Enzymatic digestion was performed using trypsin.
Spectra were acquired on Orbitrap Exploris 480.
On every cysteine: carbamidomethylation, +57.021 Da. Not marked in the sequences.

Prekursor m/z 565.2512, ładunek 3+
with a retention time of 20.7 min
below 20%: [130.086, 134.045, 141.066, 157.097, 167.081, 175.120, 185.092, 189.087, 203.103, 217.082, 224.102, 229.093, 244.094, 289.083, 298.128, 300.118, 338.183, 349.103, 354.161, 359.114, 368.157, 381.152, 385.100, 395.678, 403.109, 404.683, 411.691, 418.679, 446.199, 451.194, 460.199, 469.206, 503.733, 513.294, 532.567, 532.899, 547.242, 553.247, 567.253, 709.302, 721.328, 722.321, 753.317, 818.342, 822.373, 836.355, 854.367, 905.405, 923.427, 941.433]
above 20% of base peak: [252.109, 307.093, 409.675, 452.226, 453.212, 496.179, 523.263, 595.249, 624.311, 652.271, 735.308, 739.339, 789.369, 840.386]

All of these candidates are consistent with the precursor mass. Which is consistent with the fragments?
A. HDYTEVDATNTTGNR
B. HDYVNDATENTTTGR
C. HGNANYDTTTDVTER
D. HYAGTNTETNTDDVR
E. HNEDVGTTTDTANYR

Option E. The b and y ion matches total 2 for A, 2 for B, 1 for C, 1 for D and 16 for E.

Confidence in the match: 99%
Fragment assignments:
157.097	int VG
175.120	y1
185.092	int TT-18
189.087	int TD-28
203.103	int TT
217.082	int TD
244.094	int NE
252.109	b2
298.128	b5^2
338.183	y2
368.157	b7-18^2
381.152	b3
411.691	y7-18^2
418.679	b8-18^2
452.226	y3
469.206	b9-18^2
496.179	b4
523.263	y4
567.253	a5
595.249	b5
624.311	y5
652.271	b6
721.328	y6-18
735.308	b7-18
739.339	y6
753.317	b7
822.373	y7-18
836.355	b8-18
840.386	y7
854.367	b8
923.427	y8-18
941.433	y8